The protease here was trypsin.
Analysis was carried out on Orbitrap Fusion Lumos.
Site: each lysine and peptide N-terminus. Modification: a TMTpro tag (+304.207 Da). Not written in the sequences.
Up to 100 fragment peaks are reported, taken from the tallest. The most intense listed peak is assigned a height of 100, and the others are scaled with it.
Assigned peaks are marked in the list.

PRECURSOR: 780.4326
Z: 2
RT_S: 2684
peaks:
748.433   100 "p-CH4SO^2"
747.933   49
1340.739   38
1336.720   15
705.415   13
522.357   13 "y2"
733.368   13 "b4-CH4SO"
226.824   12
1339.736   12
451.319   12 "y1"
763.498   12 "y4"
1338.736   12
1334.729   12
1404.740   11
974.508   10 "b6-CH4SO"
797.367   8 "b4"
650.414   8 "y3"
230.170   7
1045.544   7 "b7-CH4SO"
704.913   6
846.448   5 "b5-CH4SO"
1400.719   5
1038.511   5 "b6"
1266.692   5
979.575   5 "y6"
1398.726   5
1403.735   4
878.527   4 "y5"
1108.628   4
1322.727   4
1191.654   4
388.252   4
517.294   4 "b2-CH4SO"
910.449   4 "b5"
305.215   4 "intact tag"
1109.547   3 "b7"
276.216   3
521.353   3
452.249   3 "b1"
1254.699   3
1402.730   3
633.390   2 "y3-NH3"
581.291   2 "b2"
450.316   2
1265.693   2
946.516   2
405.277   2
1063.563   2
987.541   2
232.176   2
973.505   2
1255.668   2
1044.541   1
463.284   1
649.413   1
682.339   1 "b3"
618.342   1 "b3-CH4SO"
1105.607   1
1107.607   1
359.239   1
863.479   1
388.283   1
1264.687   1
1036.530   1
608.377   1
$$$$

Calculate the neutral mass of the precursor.
Neutral mass = 2 × (m/z − 1.00728) = 1558.851 Da.

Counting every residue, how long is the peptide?
It contains 8 residues.

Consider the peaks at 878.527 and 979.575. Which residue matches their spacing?
The interval measures 101.048 and matches threonine (T), residue mass 101.048.

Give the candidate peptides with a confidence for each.
M(+15.99)ETDLQAK 0.99

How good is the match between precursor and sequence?
-1.0 ppm, based on a calculated m/z of 780.4334.